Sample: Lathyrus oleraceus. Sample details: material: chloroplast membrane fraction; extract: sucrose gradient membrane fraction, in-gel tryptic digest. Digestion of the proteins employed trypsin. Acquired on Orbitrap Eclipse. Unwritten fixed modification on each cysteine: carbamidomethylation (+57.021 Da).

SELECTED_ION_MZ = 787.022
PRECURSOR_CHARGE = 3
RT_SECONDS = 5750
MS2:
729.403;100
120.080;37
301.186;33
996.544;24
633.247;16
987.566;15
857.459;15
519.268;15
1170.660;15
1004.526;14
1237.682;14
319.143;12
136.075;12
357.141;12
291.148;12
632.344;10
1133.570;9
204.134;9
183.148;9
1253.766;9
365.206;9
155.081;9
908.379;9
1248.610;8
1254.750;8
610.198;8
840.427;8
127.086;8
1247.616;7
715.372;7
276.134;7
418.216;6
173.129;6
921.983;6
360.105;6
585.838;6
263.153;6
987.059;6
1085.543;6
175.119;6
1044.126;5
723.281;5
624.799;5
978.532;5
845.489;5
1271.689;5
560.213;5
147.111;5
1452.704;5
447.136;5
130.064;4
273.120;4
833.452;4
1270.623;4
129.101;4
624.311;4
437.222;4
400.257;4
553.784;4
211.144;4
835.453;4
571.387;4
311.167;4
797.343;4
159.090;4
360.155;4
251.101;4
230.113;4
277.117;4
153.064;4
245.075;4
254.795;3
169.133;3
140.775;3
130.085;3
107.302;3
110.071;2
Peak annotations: 120.080 = imm(F) | 136.075 = imm(Y) | 159.090 = imm(W) | 173.129 = a2 | 175.119 = y1 | 357.141 = internal PSGD | 360.105 = internal DED | 365.206 = y6^2 | 418.216 = y3 | 447.136 = internal SDED | 519.268 = y4 | 560.213 = b5 | 632.344 = y5 | 633.247 = internal PSGDFE | 723.281 = b6 | 729.403 = y6 | 840.427 = y7-17 | 857.459 = y7 | 1004.526 = y8 | 1133.570 = y9 | 1452.704 = y12
ID: ISDEDYPSGDFEFQPITGWR - 99%
Modified residues: none | Molecular formula: C107H147N25O36 | Calculated mass: 2358.0441 Da | Bond coverage: 11 of 19 | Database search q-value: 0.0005 | Protein match: Peptidase S49 domain-containing protein (KIW84_010733, A0A9D4YPC1) | Species: Pisum sativum | Observed mass: 2358.044 Da